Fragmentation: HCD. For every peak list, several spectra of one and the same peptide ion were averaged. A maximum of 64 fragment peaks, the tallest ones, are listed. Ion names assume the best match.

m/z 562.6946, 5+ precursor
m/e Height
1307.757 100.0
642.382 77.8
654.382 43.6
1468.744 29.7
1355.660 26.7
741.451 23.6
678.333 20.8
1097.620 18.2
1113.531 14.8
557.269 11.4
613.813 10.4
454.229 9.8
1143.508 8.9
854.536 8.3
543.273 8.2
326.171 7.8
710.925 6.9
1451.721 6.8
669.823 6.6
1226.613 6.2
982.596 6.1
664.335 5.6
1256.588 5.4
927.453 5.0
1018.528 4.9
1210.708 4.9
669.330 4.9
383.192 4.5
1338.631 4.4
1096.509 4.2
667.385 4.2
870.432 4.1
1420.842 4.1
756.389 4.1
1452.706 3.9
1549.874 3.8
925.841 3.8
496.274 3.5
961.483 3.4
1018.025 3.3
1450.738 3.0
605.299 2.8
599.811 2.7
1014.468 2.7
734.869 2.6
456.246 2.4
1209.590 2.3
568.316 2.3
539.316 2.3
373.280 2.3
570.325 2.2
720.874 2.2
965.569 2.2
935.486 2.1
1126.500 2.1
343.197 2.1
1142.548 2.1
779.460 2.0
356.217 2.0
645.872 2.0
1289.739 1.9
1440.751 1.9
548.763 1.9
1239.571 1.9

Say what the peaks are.
373.280 = y3; 642.382 = y6; 741.451 = y7; 854.536 = y8; 982.596 = y9; 1097.620 = y10; 1210.708 = y11; 1307.757 = y12; 654.382 = y12^2; 1420.842 = y13; 710.925 = y13^2; 1549.874 = y14; 570.325 = b5; 756.389 = b7; 870.432 = b8; 927.453 = b9; 1113.531 = b10; 557.269 = b10^2; 965.569 = y9-NH3; 1289.739 = y12-H2O; 645.872 = y12-NH3^2; 1018.528 = y18-H2O^2; 1096.509 = b10-NH3; 326.171 = int(PID); 383.192 = int(PGDI); 454.229 = int(PIDQ); 456.246 = int(DQLV); 496.274 = int(PGDII)

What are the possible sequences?
VINDKGENGWM[+15.9949]EIPIDQLVPGDIIK - 99%

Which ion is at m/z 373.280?
m/z 373.280 represents y3, namely the last 3 residues (IIK), charge 1+.

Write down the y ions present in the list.
y3, y6, y7, y8, y9, y10, y11, y12, y13 and y14.

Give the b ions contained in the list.
b5, b7, b8, b9 and b10.